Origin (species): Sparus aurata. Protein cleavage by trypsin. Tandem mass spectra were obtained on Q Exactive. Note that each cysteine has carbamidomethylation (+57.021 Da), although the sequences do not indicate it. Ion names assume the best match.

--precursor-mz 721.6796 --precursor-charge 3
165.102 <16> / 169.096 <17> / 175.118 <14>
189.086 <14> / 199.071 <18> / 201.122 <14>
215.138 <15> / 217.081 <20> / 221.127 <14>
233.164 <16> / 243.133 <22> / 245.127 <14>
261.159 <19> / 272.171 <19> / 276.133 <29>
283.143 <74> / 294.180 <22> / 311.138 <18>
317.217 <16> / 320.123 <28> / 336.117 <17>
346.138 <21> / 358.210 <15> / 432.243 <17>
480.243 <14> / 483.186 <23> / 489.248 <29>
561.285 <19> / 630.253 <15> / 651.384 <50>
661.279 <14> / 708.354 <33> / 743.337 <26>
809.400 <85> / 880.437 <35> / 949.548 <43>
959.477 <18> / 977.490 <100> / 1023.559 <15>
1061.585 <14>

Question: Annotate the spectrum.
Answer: y3 at 317.217; y4 at 432.243; y5 at 561.285; y6 at 708.354; y7 at 809.400; y8 at 880.437; y9 at 977.490; y9^2+ at 489.248; b2 at 311.138; b4 at 483.186; b5 at 630.253; b6 at 743.337; y9-H2O at 959.477; y9-H2O^2+ at 480.243; a2 at 283.143; internal PA at 169.096; internal ES-CO at 189.086; internal ES-H2O at 199.071; internal LE-CO at 215.138; internal ES at 217.081; internal FI-CO at 233.164; internal LE at 243.133; internal FI at 261.159; internal GDF at 320.123; internal YGD at 336.117; internal PATFED at 661.279

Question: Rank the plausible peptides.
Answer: FYGDFILESNPATFEDAVK 0.99